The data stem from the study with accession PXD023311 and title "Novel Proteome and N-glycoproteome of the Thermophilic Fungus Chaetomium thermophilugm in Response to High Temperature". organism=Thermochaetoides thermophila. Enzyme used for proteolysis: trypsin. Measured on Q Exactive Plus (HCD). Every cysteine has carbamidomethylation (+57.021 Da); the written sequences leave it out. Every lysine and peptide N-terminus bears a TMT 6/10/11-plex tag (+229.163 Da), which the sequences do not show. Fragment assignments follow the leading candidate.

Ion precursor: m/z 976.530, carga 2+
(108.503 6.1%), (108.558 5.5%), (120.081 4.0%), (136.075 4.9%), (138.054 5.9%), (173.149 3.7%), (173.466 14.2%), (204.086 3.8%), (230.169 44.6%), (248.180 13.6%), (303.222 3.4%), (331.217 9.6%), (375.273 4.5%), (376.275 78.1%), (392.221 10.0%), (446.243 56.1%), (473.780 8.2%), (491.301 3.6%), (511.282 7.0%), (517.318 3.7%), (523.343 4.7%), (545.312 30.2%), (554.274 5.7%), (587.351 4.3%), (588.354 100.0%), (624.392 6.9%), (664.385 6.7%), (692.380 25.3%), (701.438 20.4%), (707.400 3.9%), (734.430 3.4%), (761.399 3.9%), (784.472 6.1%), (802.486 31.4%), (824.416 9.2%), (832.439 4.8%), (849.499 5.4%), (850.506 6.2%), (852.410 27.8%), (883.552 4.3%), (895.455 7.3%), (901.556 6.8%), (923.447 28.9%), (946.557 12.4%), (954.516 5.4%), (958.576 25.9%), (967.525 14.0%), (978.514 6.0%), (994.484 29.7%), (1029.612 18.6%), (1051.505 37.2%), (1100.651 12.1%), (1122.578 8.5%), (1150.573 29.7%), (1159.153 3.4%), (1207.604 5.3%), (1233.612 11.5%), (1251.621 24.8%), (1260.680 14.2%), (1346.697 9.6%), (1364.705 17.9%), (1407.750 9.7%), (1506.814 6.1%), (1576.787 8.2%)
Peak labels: 588.354 y3+; 376.275 y1+; 446.243 b2+; 230.169 cleaved tag; 1051.505 b8+; 802.486 y5+; 545.312 b3+; 1150.573 b9+; 994.484 b7+; 923.447 b6+; 852.410 b5+; 958.576 y7+; 692.380 b4+; 1251.621 b10+; 701.438 y4+; 1029.612 y8+; 1364.705 b11+; 1260.680 y10+; 967.525 precursor-H2O++; 1100.651 y9+; 1233.612 b10-H2O+; 1407.750 y11+; 331.217 b1+; 1346.697 b11-H2O+; 824.416 a5+; 1122.578 a9+; 1576.787 b13+; 895.455 a6+; 901.556 y6+; 664.385 a4+; 784.472 y5-H2O+; 1506.814 y12+; 120.081 Imm-F; 517.318 a3+; 491.301 y2+; 303.222 a1+
Likeliest peptide: TDVFCAAGVTLPDK, probability 99%
Modified residues: only the fixed ones | Monoisotopic mass: 1951.0490 Da | Matched intensity: 82% | Protein: Glyoxal oxidase-like protein (CTHT_0053960, G0SBL0) | Residues: 665-678 | Species: Chaetomium thermophilum